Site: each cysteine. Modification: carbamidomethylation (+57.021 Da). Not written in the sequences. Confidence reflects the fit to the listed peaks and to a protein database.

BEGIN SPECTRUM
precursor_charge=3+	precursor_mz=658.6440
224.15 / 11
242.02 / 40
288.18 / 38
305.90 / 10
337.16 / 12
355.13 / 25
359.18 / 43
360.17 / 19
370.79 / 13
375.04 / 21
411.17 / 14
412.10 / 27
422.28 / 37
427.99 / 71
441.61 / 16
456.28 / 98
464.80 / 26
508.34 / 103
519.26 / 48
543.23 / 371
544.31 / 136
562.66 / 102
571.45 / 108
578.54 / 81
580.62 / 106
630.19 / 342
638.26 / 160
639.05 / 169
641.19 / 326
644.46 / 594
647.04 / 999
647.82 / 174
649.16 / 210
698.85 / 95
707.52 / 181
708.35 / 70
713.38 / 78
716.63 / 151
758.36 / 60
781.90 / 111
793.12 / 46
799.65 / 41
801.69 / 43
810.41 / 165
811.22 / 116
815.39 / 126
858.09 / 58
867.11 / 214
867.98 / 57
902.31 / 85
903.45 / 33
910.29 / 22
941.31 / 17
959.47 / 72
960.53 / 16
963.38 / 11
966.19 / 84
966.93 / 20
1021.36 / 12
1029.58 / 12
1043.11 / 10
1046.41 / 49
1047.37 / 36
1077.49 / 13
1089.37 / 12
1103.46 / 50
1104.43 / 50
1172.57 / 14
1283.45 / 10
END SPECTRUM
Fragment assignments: 242.02 -> b2, 355.13 -> b3, 359.18 -> y3, 412.10 -> b4, 464.80 -> b9++, 508.34 -> b10++, 543.23 -> y5, 544.31 -> y5 iso1, 578.54 -> y18+++, 580.62 -> b12++, 630.19 -> y6, 707.52 -> b15-H2O++, 713.38 -> y15++, 716.63 -> b15++, 758.36 -> y7, 781.90 -> y16++, 810.41 -> y17++, 815.39 -> y8, 867.11 -> y18++, 902.31 -> y9, 903.45 -> y9 iso1, 959.47 -> y10, 960.53 -> y10 iso1, 1046.41 -> y11, 1047.37 -> y11 iso1, 1103.46 -> y12
Putative IDs:
#1 (+26)-QSLGHGQHGSGSGQSPSPSR	probable
Theoretical neutral mass: 1972.9100 Da
Precursor mass error: +0.1 ppm
Explained intensity: 40%
Cleavages seen: 13 of 19
Protein: Hornerin (HRNR, Q86YZ3)
Neutral mass: 1972.910 Da
Order not shown by the fragments: Q1-S2, G6-H8, P16-S17, P18-R20

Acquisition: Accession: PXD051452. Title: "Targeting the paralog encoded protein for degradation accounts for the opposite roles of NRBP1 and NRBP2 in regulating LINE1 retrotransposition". Sample: Homo sapiens. Recorded for this sample: strain: MCF-7; material: cells; extract: immunoprecipitate, in-gel trypsin digest. The enzyme used for digestion was trypsin. Low-resolution MS/MS; allow 0.5 m/z on fragment masses.